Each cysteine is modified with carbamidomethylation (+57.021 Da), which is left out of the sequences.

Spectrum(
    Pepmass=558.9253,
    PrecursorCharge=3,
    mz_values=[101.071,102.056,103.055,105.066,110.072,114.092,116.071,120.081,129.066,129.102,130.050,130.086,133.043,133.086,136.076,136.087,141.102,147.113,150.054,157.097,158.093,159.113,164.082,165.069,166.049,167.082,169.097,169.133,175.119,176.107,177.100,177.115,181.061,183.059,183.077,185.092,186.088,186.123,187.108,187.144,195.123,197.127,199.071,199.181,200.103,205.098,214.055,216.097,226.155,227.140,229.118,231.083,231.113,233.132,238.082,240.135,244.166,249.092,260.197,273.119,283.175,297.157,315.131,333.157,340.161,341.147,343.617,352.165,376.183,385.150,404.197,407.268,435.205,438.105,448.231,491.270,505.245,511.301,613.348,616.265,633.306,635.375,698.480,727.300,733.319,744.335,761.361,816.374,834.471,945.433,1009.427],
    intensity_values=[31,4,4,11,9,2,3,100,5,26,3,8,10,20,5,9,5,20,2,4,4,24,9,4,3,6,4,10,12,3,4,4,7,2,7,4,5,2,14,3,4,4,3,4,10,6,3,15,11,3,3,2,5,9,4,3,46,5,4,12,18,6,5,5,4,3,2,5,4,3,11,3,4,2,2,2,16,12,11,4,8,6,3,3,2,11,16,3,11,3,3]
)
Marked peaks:
Q immonium	101.071
F immonium	120.081
y1-H2O+	129.102
y1-NH3+	130.086
C(cam) immonium	133.043
y1+	147.113
a2+	159.113
b2-H2O+	169.097
b2+	187.108
y2-H2O+	226.155
y2-NH3+	227.140
y2+	244.166
int. SQG	273.119
b3-H2O+	297.157
int. QGF	333.157
int. GFF	352.165
y3+	404.197
y4+	505.245
y5+	633.306
y6-NH3+	744.335
y6+	761.361
Match: VSQGFFTM[+15.9949]QQTCPK
Estimated confidence: 99%
Mods: oxidation on M8; Molecular formula: C72H111N19O23S2; Monoisotopic mass: 1673.7542 Da; Intensity explained: 51%; Backbone bonds with an ion: 7 of 13; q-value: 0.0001; Source protein: Chaperone protein DnaJ (dnaJ, Q0K758); Species: Cupriavidus necator; Residues the ladder does not order: V1-S2, Q3-M8

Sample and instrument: The biological source of the sample is Cupriavidus necator H16. Promoter pull-down assays with crude protein extracts of a Ralstonia eutropha (Cupriavidus necator) H16-derived PHA copolymer-producing strain were used to find putative transcriptional regulators of the phasin gene phaP1 and the depolymerase genes phaZ3 and phaZ5. Extracts came from the growth phase (24 h, basal PHA) and the PHA-accumulation phase (72 h) on canola oil. The sample: strain: Re2058/pCB113 (derived from H16); material: promoter pull-down eluate from crude protein extract; medium: mineral salts medium with canola oil and urea; treatment: promoter DNA pull-down. The proteins were cleaved with trypsin. For these measurements the instrument was Q Exactive HF. The peak lists were processed by MaxQuant, which moves fragments of known charge to their 1+ m/z.